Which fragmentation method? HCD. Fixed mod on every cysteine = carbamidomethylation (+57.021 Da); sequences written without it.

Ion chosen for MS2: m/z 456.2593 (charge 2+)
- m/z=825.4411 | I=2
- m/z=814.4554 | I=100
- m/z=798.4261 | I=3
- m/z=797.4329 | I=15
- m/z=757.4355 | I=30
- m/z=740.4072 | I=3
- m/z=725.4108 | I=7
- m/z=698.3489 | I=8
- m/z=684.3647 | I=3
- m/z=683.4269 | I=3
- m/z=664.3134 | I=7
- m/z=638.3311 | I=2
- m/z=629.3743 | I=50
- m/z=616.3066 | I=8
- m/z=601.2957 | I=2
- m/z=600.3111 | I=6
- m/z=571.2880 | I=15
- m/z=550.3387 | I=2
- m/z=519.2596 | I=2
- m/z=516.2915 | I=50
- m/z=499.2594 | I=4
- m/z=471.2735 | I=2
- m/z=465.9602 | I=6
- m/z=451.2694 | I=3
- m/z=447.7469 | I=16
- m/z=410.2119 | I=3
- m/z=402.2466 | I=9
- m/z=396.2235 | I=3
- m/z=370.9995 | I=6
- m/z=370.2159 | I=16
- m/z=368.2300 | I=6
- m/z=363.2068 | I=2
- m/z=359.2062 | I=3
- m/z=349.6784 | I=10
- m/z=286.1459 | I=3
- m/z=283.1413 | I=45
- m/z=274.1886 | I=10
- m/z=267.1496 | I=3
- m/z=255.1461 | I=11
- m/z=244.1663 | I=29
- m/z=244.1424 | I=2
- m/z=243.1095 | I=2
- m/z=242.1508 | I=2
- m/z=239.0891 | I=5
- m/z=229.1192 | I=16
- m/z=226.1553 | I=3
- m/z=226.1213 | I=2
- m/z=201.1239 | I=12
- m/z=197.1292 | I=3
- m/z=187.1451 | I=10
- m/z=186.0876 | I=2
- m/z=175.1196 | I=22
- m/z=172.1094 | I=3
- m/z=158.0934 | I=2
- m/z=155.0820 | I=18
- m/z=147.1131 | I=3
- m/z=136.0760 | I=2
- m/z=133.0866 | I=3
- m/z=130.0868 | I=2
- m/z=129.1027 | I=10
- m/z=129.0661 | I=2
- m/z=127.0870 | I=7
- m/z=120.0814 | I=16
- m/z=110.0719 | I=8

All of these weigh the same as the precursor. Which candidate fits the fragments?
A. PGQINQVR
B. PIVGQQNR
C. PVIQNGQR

A, which is PGQINQVR. Matched b and y ions: 11 for A, 2 for B and 3 for C.

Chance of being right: 99%
Marked peaks:
- a2, 127.0870
- b2, 155.0820
- y1-NH3, 158.0934
- y1, 175.1196
- int(GQ), 186.0876
- int(QI), 242.1508
- int(NQ), 243.1095
- a3, 255.1461
- y2, 274.1886
- b3, 283.1413
- a4, 368.2300
- b4, 396.2235
- y3, 402.2466
- p-NH3++, 447.7469
- y4-NH3, 499.2594
- y4, 516.2915
- y5, 629.3743
- b6, 638.3311
- y6-NH3, 740.4072
- y6, 757.4355
- y7-NH3, 797.4329
- y7, 814.4554